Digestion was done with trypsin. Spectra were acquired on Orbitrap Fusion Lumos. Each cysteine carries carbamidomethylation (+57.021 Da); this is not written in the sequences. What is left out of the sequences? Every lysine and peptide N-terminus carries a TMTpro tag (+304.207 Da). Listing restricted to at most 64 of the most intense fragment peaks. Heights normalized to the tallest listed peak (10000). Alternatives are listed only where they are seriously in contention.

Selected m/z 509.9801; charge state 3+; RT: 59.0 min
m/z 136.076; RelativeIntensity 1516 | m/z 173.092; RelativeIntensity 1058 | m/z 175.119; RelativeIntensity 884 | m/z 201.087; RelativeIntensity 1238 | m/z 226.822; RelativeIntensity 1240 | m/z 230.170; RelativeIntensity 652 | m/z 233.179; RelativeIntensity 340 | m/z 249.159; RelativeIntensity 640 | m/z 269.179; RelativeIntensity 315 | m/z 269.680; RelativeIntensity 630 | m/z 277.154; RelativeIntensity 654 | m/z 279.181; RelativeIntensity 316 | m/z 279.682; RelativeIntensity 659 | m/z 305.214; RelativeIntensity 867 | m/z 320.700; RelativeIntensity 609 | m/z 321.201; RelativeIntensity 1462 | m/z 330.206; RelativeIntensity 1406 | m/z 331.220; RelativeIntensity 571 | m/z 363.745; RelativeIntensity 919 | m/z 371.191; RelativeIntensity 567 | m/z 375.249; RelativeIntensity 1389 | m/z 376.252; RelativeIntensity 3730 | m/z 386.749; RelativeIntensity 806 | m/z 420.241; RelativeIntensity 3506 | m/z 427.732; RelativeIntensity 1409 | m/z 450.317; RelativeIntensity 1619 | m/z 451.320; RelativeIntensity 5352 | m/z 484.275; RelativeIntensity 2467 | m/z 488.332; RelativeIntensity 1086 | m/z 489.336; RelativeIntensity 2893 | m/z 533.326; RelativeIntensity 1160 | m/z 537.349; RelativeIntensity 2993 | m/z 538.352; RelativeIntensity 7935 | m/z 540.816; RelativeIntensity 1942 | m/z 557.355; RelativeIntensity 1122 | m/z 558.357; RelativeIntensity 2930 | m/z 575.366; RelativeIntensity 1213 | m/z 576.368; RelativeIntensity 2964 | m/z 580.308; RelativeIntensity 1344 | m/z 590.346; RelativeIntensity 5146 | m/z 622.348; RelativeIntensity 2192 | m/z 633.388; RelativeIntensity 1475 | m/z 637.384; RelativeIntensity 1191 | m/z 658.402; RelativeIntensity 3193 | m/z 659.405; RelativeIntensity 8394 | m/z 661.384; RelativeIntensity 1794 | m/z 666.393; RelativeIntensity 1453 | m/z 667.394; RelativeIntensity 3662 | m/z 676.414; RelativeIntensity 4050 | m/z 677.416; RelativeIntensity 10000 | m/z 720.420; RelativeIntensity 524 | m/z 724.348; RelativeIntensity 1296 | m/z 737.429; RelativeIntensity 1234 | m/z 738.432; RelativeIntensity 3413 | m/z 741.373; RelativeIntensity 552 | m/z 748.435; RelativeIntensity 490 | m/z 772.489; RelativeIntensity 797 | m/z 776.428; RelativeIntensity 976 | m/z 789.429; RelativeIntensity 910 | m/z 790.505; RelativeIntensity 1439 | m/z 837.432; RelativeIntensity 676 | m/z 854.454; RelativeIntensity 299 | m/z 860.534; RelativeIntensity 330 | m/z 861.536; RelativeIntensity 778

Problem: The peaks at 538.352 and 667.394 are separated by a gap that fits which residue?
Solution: Difference 129.042, in line with glutamate (E) (residue mass 129.043).

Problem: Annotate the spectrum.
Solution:
451.320  y1 +K
538.352  y2 +S
269.680  y2++
667.394  y3 +E
738.432  y4 +A
376.252  b1 +A
489.336  b2 +I
576.368  b3 +S
677.416  b4 +T
790.505  b5 +I
861.536  b6 +A
720.420  y4-H2O
558.357  b3-H2O
659.405  b4-H2O
772.489  b5-H2O
173.092  internal-AE-CO
201.087  internal-AE
305.214  cleaved tag

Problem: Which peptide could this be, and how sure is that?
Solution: AISTIAESK (prob. 0.99)
Further peaks fit a co-eluting peptide: DIGAQYIIIGHSERR, charge 4, m/z 508.79; its peaks: y1 175.119, y2 331.220, b2 533.326, b3 590.346, b4 661.384, y6 741.373, y7 854.454